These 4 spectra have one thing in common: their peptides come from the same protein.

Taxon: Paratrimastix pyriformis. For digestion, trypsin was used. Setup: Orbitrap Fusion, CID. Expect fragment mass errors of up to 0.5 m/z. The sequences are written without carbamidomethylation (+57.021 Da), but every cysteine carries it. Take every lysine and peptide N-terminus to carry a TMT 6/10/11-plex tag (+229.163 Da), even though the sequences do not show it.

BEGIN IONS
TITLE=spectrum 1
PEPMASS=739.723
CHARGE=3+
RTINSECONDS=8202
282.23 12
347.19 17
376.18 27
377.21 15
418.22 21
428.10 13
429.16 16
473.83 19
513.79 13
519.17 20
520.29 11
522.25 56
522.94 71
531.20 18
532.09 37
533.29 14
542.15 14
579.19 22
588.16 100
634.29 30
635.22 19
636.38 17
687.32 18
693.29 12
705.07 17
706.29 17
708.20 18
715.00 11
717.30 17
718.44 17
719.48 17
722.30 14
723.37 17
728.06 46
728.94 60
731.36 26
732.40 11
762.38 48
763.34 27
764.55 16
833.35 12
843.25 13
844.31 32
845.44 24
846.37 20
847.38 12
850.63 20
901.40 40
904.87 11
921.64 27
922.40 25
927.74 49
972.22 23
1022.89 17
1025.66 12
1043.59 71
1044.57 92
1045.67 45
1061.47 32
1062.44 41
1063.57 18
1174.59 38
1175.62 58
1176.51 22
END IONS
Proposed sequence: AAFDPSGADIPLAGWTAATR
Posterior probability: 99%
Fragment ions:
- 347.19: y3
- 418.22: y4
- 473.83: y9 2+ or b8 2+
- 519.17: y5
- 522.25: y10 2+
- 588.16: b10 2+
- 634.29: b4
- 687.32: y6-H2O
- 719.48: b13-H2O 2+
- 731.36: b5
- 732.40: b5 isotope
- 762.38: y7
- 763.34: y7 isotope
- 833.35: y8
- 1043.59: y10
- 1061.47: b9
- 1174.59: b10

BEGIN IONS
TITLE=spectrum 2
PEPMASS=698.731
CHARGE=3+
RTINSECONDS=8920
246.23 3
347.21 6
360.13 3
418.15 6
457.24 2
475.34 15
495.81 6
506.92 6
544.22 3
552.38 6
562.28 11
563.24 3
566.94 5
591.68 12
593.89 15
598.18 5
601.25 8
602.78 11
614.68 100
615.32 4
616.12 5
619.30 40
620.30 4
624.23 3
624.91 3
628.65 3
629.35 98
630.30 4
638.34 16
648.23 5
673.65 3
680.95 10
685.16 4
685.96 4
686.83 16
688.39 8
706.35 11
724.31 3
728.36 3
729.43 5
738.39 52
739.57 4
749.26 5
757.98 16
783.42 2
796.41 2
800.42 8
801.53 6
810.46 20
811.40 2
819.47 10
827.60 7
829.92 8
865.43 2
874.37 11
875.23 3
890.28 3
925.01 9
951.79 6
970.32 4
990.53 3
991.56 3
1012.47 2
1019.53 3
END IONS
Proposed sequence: GQSLLVYLTALSGSGATAR
Posterior probability: 99%
Fragment ions:
- 246.23: y2
- 347.21: y3
- 418.15: y4
- 457.24: y5-H2O
- 475.34: y5
- 562.28: y6
- 563.24: y6 isotope
- 593.89: b9-H2O 2+
- 602.78: b9 2+
- 615.32: b4
- 619.30: y7
- 620.30: y7 isotope
- 629.35: b10-H2O 2+
- 638.34: b10 2+
- 688.39: y8-H2O
- 706.35: y8
- 728.36: b5
- 738.39: b12 2+
- 757.98: b13-H2O 2+
- 810.46: b14 2+ or b6-NH3
- 819.47: y9
- 827.60: b6
- 829.92: b15-H2O 2+
- 874.37: b16 2+
- 925.01: b17 2+
- 990.53: b7
- 991.56: y11

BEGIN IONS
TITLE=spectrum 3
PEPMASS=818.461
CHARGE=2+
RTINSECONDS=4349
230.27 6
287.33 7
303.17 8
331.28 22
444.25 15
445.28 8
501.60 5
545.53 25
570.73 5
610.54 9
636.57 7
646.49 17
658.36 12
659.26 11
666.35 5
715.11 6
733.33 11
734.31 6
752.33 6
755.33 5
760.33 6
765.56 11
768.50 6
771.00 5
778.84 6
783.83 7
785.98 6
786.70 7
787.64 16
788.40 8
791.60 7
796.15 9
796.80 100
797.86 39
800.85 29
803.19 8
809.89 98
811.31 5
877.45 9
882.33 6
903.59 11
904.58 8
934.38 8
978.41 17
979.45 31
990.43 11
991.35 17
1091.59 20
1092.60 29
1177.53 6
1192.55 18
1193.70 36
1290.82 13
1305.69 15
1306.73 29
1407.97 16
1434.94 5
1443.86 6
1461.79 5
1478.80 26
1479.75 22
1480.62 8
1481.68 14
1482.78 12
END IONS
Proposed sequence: TLTTSSGTPTLATR
Posterior probability: 99%
Fragment ions:
- 303.17: a1
- 331.28: b1
- 444.25: b2
- 545.53: b3
- 646.49: b4
- 658.36: y6
- 733.33: b5
- 734.31: b5 isotope
- 877.45: b7
- 903.59: y9
- 978.41: b8
- 990.43: y10
- 1091.59: y11
- 1192.55: y12
- 1305.69: y13
- 1443.86: b13-H2O
- 1461.79: b13

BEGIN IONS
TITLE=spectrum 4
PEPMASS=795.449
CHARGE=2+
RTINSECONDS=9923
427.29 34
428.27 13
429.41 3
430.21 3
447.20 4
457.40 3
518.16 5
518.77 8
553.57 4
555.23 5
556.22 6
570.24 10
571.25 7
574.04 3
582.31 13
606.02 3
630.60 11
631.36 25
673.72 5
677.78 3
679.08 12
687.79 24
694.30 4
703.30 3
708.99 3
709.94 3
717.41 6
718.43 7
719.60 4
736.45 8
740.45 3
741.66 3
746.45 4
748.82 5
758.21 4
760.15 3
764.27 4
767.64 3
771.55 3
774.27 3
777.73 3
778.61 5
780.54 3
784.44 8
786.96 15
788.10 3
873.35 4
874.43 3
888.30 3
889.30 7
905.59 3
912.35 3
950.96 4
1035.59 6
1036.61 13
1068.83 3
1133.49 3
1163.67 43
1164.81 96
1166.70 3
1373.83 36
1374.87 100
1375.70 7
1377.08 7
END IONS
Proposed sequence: NLLFGNFQPLPT
Posterior probability: 99%
Fragment ions:
- 427.29: y4
- 428.27: y4 isotope
- 457.40: b2
- 555.23: y5
- 570.24: b3
- 717.41: b4
- 746.45: a5
- 1035.59: b7
- 1163.67: b8
- 1373.83: b10

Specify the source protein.
Uncharacterized protein (PAPYR_5575, A0ABQ8UHA3).

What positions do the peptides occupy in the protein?
NLLFGNFQPLPT (375-386), TLTTSSGTPTLATR (411-424), AAFDPSGADIPLAGWTAATR (655-674), GQSLLVYLTALSGSGATAR (680-698).

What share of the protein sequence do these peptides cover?
7% of the protein: 65 of 936 residues.